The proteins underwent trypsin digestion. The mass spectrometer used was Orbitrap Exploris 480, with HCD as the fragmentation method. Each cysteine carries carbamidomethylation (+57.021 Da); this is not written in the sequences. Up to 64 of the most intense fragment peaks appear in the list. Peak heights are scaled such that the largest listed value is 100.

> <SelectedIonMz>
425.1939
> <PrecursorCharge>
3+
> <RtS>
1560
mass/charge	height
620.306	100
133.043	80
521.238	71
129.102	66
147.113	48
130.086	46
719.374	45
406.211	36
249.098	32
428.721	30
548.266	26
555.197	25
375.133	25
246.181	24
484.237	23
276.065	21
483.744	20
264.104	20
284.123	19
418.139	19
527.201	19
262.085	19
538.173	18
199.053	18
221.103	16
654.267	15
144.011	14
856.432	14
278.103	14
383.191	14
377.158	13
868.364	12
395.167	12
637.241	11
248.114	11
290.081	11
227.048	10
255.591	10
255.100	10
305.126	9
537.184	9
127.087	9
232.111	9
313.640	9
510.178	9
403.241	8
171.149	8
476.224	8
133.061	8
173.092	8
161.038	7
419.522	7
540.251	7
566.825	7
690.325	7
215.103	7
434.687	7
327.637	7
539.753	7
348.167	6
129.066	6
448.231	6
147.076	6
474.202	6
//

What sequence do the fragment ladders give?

The precursor's neutral mass is 1272.560 Da, given m/z 425.1939 and charge 3+.

The y series is read from the C-terminus and starts from water plus a proton (19.018):
y1 147.113: +128.095 = K
y2 246.181: +99.068 = V
y3 406.211: +160.030 = C(+57.02)
y4 521.238: +115.027 = D
y5 620.306: +99.068 = V
y6 719.374: +99.068 = V
y7 856.432: +137.058 = H
Gap from the last y ion to MH+: 417.14 = a gap, left open

b series read N-terminus first; origin at a proton (1.007):
b2 290.081: +289.074 = perhaps C(+57.02) + E (order unknown)
b3 418.139: +128.058 = Q
b4 555.197: +137.058 = H
b5 654.267: +99.070 = V
b7 868.364: +214.097 = perhaps D + V (order unknown)
Whole peptide (MH+, less water) minus the last b ion: 387.19 = a gap, left open

These steps get as far as [289.074]QHVVDCVK, leaving the gaps open.

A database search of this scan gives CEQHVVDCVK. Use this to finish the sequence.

- C(cam)E: calculated 289.073, observed 289.074
Total: 1272.559 Da calculated, 1272.560 Da from the precursor.

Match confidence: high, 99%
Peak assignments:
- 620.306: y5
- 133.043: a1
- 521.238: y4
- 129.102: y1-H2O
- 147.113: y1
- 130.086: y1-NH3
- 719.374: y6
- 406.211: y3
- 428.721: y7²⁺
- 548.266: y9-H2O²⁺
- 555.197: b4
- 375.133: int(VDC)
- 246.181: y2
- 484.237: y8-NH3²⁺
- 276.065: int(DC)
- 483.744: y8-H2O²⁺
- 418.139: b3
- 527.201: a4
- 262.085: a2
- 538.173: b4-NH3
- 654.267: b5
- 856.432: y7
- 278.103: b4²⁺
- 377.158: int(EQH-H2O)
- 868.364: b7
- 395.167: int(EQH)
- 637.241: b5-NH3
- 290.081: b2
- 537.184: b4-H2O
- 419.522: parent-NH3³⁺
- 215.103: int(VD)
- 434.687: b7²⁺
- 327.637: b5²⁺
- 474.202: int(VVDC)